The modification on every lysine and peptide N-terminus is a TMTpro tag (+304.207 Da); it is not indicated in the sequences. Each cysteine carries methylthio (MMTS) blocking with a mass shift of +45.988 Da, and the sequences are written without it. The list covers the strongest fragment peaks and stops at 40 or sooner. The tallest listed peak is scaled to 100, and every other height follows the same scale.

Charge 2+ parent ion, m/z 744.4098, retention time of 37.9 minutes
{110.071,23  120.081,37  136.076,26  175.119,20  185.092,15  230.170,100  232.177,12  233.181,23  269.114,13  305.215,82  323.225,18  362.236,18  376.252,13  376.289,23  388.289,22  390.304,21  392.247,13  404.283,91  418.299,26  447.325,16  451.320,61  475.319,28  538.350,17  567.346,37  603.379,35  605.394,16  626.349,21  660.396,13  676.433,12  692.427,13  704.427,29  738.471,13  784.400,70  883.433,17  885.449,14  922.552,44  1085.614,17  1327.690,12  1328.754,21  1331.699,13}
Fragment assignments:
305.215,intact tag
784.400,y4
451.320,y1
603.379,b3
704.427,b4
475.319,b2
362.236,b1
447.325,a2
885.449,y5
676.433,a4
Possible sequences:
  GLQTPSCK [confident, 98%]
Modified residues: only the fixed ones; Precursor error: -5.5 ppm; Source protein: Ribonuclease inhibitor (RNH1, P13489); Organism: Homo sapiens; Precursor neutral mass: 1486.805 Da; Termini: one end was not made by the enzyme; Residues the ladder does not order: P5-C7

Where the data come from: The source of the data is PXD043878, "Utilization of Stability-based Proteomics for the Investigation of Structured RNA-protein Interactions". Derived from Homo sapiens. The sample: strain: LNCaP; material: nuclear lysate. The digesting enzyme was trypsin. Note that the data were acquired on Orbitrap Exploris 480 with HCD fragmentation.